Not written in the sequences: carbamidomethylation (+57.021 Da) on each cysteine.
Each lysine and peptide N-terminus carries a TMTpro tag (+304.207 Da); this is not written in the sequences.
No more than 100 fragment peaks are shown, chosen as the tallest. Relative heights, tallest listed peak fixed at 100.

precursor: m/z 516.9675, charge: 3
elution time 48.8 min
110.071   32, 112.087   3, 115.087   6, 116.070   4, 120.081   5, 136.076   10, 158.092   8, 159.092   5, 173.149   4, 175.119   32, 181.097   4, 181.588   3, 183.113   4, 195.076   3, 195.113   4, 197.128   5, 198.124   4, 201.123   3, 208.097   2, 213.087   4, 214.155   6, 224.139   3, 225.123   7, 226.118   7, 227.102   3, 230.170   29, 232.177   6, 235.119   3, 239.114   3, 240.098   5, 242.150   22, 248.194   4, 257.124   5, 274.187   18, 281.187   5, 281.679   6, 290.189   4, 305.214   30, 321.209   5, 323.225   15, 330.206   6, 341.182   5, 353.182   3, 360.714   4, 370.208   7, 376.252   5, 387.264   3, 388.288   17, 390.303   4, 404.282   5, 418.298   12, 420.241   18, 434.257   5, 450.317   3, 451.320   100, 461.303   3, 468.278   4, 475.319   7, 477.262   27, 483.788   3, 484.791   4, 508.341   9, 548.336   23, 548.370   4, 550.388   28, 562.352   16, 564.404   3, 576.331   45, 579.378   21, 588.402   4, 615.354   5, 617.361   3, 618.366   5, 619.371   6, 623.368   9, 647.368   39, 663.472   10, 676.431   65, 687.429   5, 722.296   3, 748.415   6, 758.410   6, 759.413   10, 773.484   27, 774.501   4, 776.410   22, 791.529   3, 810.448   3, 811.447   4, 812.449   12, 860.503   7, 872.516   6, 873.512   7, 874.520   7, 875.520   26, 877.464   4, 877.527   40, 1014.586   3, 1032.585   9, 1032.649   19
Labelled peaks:
y1 +K 451.320
y2 +Q 579.378
y2 2+ 290.189
y3 +P 676.431
y4 +P 773.484
b1 +D 420.241
b2 +G 477.262
b3 +V 576.331
b4 +A 647.368
b5 +E 776.410
y2-NH3 562.352
y2-NH3 2+ 281.679
y3-NH3 2+ 330.206
a3 548.336
a4 619.371
a5 748.415
cleaved tag 305.214
Candidate: DGVAEPPQK
Conf.: 0.99
Mods: only the fixed ones; Elemental formula: C56[13C]14H115N13[15N]4O21; Theoretical neutral mass: 1547.8805 Da; Bonds covered: 8 of 8; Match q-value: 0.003; Protein's organism: Mus musculus

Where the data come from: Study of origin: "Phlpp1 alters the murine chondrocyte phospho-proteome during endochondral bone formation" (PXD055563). Sample species: Mus musculus. Experimental condition: material: chondrocytes; extract: total protein (unenriched); fraction: 08. Protease used: trypsin. Instrument: Orbitrap Fusion Lumos.